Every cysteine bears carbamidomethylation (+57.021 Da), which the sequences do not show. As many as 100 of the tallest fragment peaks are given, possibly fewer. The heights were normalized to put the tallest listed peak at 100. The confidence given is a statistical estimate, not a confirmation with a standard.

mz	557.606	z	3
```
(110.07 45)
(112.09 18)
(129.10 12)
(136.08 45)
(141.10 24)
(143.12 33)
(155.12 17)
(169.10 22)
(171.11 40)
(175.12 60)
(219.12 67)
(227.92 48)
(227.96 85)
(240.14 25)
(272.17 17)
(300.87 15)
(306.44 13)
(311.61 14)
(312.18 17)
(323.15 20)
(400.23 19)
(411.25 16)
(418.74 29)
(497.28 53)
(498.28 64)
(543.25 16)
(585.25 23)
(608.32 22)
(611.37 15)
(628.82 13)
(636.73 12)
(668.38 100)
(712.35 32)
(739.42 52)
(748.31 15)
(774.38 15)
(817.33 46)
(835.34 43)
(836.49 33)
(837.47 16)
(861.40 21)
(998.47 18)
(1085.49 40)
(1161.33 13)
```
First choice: NAHFDYSPAGLSVHR, 0.99
Molecular formula: C74H107N23O22
Monoisotopic mass: 1669.7961 Da
Explained intensity: 56%
Precursor neutral mass: 1669.796 Da
Order not shown by the fragments: N1-H3, F4-D5
Assigned peaks: imm. H = 110.07, imm. R-NH3 = 112.09, imm. Y = 136.08, PA-CO internal = 141.10, GL-CO internal = 143.12, PA internal = 169.10, GL internal = 171.11, y(1) = 175.12, y(2) = 312.18, b(3) = 323.15, y(3) = 411.25, y(8)++ = 418.74, y(4) = 498.28, b(5) = 585.25, y(5) = 611.37, y(6) = 668.38, y(7) = 739.42, b(6) = 748.31, b(7)-H2O = 817.33, b(7) = 835.34, y(8) = 836.49

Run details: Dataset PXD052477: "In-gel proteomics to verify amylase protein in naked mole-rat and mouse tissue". Species listed for the study: Mus musculus and Heterocephalus glaber. Tissue homogenized in RIPA, SDS-PAGE, gel bands (22-65 kDa) excised, reduced, alkylated, trypsin digested, StageTip cleanup; nanoLC C18 on Orbitrap Exploris 480 with FAIMS (-40/-60 V), DDA top 12. The sample: extract: in-gel tryptic digest. The protein sample was treated with trypsin for digestion. Measured on Orbitrap Exploris 480 (HCD).